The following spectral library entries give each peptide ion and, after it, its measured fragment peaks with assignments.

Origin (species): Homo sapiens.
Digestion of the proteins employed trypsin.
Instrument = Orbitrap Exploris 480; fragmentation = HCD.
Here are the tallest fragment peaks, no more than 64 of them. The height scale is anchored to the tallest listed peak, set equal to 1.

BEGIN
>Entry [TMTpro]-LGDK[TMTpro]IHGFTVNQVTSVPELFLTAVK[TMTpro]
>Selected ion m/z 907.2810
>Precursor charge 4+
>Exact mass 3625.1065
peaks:
110.07; 0.22 <imm H>
112.05; 0.15
120.08; 0.33 <imm F>
136.08; 0.54
152.06; 0.14
169.13; 0.11
175.12; 0.14
197.13; 0.11
199.11; 0.13
217.13; 0.20
226.66; 0.11
227.10; 0.44
230.17; 0.18
233.18; 0.13
243.11; 0.08
245.13; 0.09
288.17; 0.09
305.21; 0.26 <tag ion>
340.19; 0.26 <PEL internal>
372.73; 0.09
390.17; 0.18
418.30; 0.21 <b1>
451.32; 1.00 <y1>
492.97; 0.08 <b8+++>
517.37; 0.10
520.64; 0.11
526.65; 0.10 <b9+++>
534.32; 0.16
538.35; 0.10
548.37; 0.20
550.39; 0.44 <y2>
564.40; 0.09
583.01; 0.08
597.69; 0.30 <b11+++>
603.36; 0.20
621.43; 0.29 <y3>
631.04; 0.09
631.38; 0.12
635.40; 0.78
636.90; 0.15 <b6++>
640.37; 0.39 <b12+++>
645.43; 0.10
647.40; 0.47
673.39; 0.11 <b13+++>
674.06; 0.10
701.07; 0.12
722.47; 0.30 <y4>
724.08; 0.17
763.45; 0.10
830.00; 0.08 <b10-H2O++>
835.56; 0.09 <y5>
839.51; 0.10
852.52; 0.08
857.42; 0.11
862.52; 0.08
896.02; 0.15 <b11++>
960.05; 0.21 <b12++>
982.63; 0.14 <y6>
1009.58; 0.09 <b13++>
1036.56; 0.22
1094.62; 0.12 <b15-H2O++>
1099.14; 0.09
2385.47; 0.09
2469.08; 0.09
END
Estimated confidence: 0.99

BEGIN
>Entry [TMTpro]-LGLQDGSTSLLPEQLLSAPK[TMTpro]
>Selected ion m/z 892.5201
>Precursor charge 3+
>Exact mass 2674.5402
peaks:
110.07; 0.20
112.05; 0.19
112.09; 0.09
120.08; 0.53
136.06; 0.13
136.08; 0.32
152.06; 0.16
158.09; 0.13
159.09; 0.22
169.10; 0.09
175.12; 0.24
181.10; 0.13
183.15; 0.17
197.13; 0.08
199.11; 0.08
201.12; 0.09
211.14; 0.12
212.10; 0.09
226.66; 0.15
226.67; 0.12
227.10; 0.21
230.17; 0.24
233.18; 0.15
244.13; 0.14
305.21; 0.44 <tag ion>
323.23; 0.10
355.16; 0.61 <PEQ internal>
388.29; 0.21
418.30; 0.28 <b1>
440.25; 0.10
444.76; 0.10
451.32; 0.51 <y1>
468.24; 0.19 <LPEQ internal>
475.32; 0.11 <b2>
488.64; 0.09
531.38; 0.15
548.37; 1.00 <y2>
560.41; 0.08 <a3>
573.31; 0.09
577.28; 0.08
588.40; 0.34 <b3>
614.35; 0.10
617.27; 0.09
619.41; 0.26 <y3>
622.32; 0.08
647.40; 0.09
678.84; 0.20
706.44; 0.26 <y4>
716.46; 0.23 <b4>
735.38; 0.21
819.53; 0.15 <y5>
831.49; 0.19 <b5>
888.51; 0.14 <b6>
898.68; 0.08
1145.62; 0.14 <b9-H2O>
1163.63; 0.21 <b9>
1258.70; 0.12 <b10-H2O>
1276.70; 0.16 <b10>
1389.80; 0.22 <b11>
2115.81; 0.08
2384.24; 0.09
2384.66; 0.14
2468.95; 0.10
2469.26; 0.14
END
Estimated confidence: 0.99

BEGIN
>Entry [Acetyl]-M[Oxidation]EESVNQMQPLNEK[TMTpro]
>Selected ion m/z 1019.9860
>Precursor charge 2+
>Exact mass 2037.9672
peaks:
110.07; 0.16
112.05; 0.09
136.06; 0.07
136.08; 0.48
138.06; 0.06
152.06; 0.11
175.12; 0.17
182.73; 0.06
190.05; 1.00 <b1>
197.13; 0.07
199.07; 0.11
201.40; 0.06
213.38; 0.06
226.08; 0.17
226.12; 0.07 <QP internal>
226.66; 0.08
226.67; 0.13
228.13; 0.08 <LN internal>
230.17; 0.24
233.18; 0.11
241.08; 0.14 <EE-H2O internal>
243.11; 0.27 <NQ internal>
255.10; 0.12 <b2-CH4SO>
259.09; 0.35 <EE internal>
272.00; 0.06
305.21; 0.30 <tag ion>
310.10; 0.17
319.10; 0.48 <b2>
323.23; 0.08
328.11; 0.62 <EES-H2O internal>
346.13; 0.19 <EES internal>
374.15; 0.10 <NQM internal>
381.18; 0.07
384.14; 0.09 <b3-CH4SO>
388.29; 0.26
406.26; 0.07
413.25; 0.06
420.14; 0.09 <a3>
448.14; 0.26 <b3>
451.32; 0.58 <y1>
454.23; 0.07 <PLNE internal>
517.16; 0.28 <b4-H2O>
535.17; 0.14 <b4>
552.23; 0.07
580.36; 0.19 <y2>
616.23; 0.17 <b5-H2O>
673.36; 0.07
693.41; 0.07
694.41; 0.37 <y3>
793.39; 0.07
818.46; 0.10
828.19; 0.06
876.34; 0.13 <b7>
904.54; 0.92 <y5>
1014.59; 0.09 <y6-H2O>
1015.58; 0.16 <y6-NH3>
1069.62; 0.09
1469.22; 0.07
1595.56; 0.07
1619.90; 0.06
1712.81; 0.08
1730.64; 0.07
1780.64; 0.07
2016.51; 0.07
END
Estimated confidence: 0.99